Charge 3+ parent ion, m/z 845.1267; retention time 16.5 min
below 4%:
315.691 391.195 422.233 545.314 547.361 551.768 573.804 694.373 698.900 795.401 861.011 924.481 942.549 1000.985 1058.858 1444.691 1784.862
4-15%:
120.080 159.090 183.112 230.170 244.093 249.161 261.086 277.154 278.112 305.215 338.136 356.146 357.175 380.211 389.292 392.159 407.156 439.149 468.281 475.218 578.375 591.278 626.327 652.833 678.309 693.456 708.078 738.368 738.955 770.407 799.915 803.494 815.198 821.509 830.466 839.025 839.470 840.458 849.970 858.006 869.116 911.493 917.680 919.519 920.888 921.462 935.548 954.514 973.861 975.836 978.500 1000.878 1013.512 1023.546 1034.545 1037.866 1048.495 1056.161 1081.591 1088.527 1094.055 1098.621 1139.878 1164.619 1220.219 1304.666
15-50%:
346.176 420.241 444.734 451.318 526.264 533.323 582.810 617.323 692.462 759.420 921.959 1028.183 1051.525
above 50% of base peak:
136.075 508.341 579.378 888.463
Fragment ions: 888.463 b5 | 136.075 imm. Y | 508.341 y2 | 579.378 y3 | 533.323 b2 | 1051.525 b6 | 420.241 b1 | 759.420 b4 | 451.318 y1 | 692.462 y4 | 1164.619 b7 | 935.548 y6 | 356.146 internal-PEE | 244.093 internal-NE | 357.175 internal-NEI | 278.112 internal-YN | 305.215 whole tag | 1098.621 y7 | 1304.666 b9-H2O | 407.156 internal-YNE | 1081.591 y7-NH3 | 249.161 internal-YL-CO | 803.494 y5-H2O | 468.281 y6²⁺ | 821.509 y5 | 338.136 internal-PEE-H2O | 277.154 internal-YL | 391.195 internal-IYN
First choice: [+304.2071]-DLPEEYLSAIYNEIAGK[+304.2071] - 99%
Modifications: a TMTpro tag on the N-terminus and a TMTpro tag on K17
Chemical formula: C103[13C]14H183N21[15N]4O36
Calculated mass: 2532.3609 Da
Matched intensity: 56%
Backbone bonds with an ion: 13 of 16
From protein: Brefeldin A-inhibited guanine nucleotide-exchange protein 1 (ARFGEF1, Q9Y6D6)
Position in protein: 864-880
Protein's organism: Homo sapiens
Observed mass: 2532.358 Da
Residues the ladder does not order: P3-E4, S8-I10

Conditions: The sample analysed here came from Homo sapiens. Conditions of this sample: run type: fraction series; material: spinal cord tissue; extract: high-pH reversed-phase peptide fraction; fraction: 87. Cleaved with trypsin. Mass spectrometer: Orbitrap Astral. Fragmentation method: HCD.